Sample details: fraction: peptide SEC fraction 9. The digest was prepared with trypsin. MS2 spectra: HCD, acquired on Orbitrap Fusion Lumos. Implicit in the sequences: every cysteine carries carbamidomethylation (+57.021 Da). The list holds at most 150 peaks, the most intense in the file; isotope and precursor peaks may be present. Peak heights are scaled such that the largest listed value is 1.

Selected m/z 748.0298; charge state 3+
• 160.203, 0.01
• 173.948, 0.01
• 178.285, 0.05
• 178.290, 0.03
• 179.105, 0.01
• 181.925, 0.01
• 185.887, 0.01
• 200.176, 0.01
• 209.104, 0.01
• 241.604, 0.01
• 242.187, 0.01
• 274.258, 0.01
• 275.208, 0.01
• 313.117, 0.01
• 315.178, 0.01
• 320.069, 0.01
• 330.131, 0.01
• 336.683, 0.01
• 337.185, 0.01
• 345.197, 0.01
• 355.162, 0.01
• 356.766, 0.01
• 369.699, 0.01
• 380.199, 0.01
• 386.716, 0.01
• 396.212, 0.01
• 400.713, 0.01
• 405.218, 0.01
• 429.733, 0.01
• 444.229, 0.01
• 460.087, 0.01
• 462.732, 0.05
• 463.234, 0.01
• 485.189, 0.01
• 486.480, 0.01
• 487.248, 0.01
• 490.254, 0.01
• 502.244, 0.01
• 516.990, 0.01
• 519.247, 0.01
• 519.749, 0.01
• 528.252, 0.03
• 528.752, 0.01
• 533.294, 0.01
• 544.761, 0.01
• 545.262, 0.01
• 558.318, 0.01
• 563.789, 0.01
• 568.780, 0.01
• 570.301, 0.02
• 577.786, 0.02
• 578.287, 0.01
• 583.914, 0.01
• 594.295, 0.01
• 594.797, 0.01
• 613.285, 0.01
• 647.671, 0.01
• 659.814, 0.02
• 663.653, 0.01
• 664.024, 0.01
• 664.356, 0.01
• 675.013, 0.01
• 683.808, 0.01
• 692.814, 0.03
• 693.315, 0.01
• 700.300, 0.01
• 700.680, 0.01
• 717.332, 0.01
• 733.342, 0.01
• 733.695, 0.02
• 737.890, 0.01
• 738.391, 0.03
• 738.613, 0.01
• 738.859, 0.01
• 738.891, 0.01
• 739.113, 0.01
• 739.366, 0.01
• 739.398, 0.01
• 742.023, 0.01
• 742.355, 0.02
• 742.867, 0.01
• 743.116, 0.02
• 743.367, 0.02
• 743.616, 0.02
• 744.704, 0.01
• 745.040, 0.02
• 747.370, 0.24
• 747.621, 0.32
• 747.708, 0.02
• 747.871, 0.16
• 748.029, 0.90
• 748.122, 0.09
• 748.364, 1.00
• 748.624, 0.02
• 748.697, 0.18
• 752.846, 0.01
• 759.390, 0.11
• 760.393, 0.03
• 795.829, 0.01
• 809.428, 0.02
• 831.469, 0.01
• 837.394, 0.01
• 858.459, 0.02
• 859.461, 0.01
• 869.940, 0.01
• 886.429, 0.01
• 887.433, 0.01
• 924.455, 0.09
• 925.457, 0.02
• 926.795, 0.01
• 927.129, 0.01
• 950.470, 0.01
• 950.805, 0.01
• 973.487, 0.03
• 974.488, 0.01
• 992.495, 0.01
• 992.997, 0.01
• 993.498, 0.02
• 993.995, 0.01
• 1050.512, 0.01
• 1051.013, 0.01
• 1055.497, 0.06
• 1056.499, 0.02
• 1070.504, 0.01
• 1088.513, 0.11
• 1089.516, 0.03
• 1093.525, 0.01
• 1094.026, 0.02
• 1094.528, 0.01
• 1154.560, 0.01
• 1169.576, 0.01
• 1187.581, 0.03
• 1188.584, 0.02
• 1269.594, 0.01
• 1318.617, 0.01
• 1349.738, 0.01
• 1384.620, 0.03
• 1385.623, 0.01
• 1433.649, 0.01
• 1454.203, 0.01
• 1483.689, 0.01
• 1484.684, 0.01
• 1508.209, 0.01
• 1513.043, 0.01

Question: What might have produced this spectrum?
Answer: SARPGTPAADMVDDVPEEEKK
Conf.: 99%
Also possible: -

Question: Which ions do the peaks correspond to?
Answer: 275.208 is y2, 533.294 is y4, 759.390 is y6, 380.199 is y6 2+, 858.459 is y7, 429.733 is y7 2+, 973.487 is y8, 487.248 is y8 2+, 1088.513 is y9, 544.761 is y9 2+, 1187.581 is y10, 594.295 is y10 2+, 1318.617 is y11, 659.814 is y11 2+, 1433.649 is y12, 717.332 is y12 2+, 752.846 is y13 2+, 315.178 is b3, 570.301 is b6, 738.391 is b8, 369.699 is b8 2+, 809.428 is b9, 405.218 is b9 2+, 924.455 is b10, 462.732 is b10 2+, 1055.497 is b11, 528.252 is b11 2+, 1154.560 is b12, 577.786 is b12 2+, 1269.594 is b13, 1384.620 is b14, 692.814 is b14 2+, 1483.689 is b15, 742.355 is b15 2+, 1070.504 is y9-H2O, 1169.576 is y10-H2O, 396.212 is b9-H2O 2+, 519.247 is b11-H2O 2+, 568.780 is b12-H2O 2+, 683.808 is b14-H2O 2+, 733.342 is b15-H2O 2+, 742.023 is precursor-H2O 3+, 748.029 is precursor 3+, 330.131 is internal-VDD, 355.162 is internal-PAAD, 485.189 is internal-PEEE, 613.285 is internal-PEEEK, 463.234 is b10 2+ isotope, 519.749 is b11-H2O 2+ isotope, 528.752 is b11 2+ isotope, 545.262 is y9 2+ isotope, 578.287 is b12 2+ isotope, 594.797 is y10 2+ isotope, 693.315 is b14 2+ isotope, 748.364 is precursor 3+ isotope, 748.697 is precursor 3+ 2nd isotope, 760.393 is y6 isotope, 859.461 is y7 isotope, 925.457 is b10 isotope, 974.488 is y8 isotope, 1056.499 is b11 isotope, 1089.516 is y9 isotope, 1188.584 is y10 isotope, 1385.623 is b14 isotope, 1484.684 is b15 isotope

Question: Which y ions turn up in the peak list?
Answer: y2, y4, y6, y7, y8, y9, y10, y11, y12 and y13.

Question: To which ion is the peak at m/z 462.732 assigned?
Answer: For m/z 462.732, the assignment is b10 2+: the first 10 residues (SARPGTPAAD), charge 2+.

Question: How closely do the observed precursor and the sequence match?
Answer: Against the calculated m/z of 748.0267, the error is +4.1 ppm.

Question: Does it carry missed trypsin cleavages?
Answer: Cleavage did not occur after K20; the total is 1.